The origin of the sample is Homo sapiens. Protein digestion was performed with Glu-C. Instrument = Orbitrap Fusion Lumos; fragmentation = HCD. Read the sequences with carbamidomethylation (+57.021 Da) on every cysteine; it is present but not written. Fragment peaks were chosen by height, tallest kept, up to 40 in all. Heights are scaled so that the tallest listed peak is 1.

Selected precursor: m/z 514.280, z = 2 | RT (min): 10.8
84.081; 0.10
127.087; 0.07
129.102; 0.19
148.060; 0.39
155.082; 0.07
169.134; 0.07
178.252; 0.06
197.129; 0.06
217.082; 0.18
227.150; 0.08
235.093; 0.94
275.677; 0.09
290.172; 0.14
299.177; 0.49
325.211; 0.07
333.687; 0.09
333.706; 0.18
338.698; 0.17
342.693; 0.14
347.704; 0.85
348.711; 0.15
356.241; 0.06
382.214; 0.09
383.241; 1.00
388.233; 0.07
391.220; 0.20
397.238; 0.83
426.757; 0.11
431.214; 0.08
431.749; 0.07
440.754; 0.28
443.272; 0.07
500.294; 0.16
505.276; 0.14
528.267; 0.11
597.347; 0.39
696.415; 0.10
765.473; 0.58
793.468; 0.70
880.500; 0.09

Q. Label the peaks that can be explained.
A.
  148.060 y1 +E
  235.093 y2 +S
  431.214 y4 +PV
  528.267 y5 +P
  356.241 b3 +RKA
  443.272 b4 +S
  500.294 b5 +G
  597.347 b6 +P
  299.177 b6++
  347.704 b7++ +P
  793.468 b8 +V
  397.238 b8++
  880.500 b9 +S
  440.754 b9++
  217.082 y2-H2O
  290.172 b6-H2O++
  338.698 b7-H2O++
  388.233 b8-H2O++
  431.749 b9-H2O++
  765.473 a8
  505.276 p-H2O++
  127.087 GP-CO internal
  155.082 GP internal
  169.134 PV-CO internal
  197.129 PV internal
  84.081 imm(K-NH3)

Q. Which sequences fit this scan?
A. RKASGPPVSE
Match probability: 0.99

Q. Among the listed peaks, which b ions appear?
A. b3, b4, b5, b6, b7, b8 and b9.

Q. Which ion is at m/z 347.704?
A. Ion b7++ is the peak at m/z 347.704: the first 7 residues (RKASGPP), charge 2+.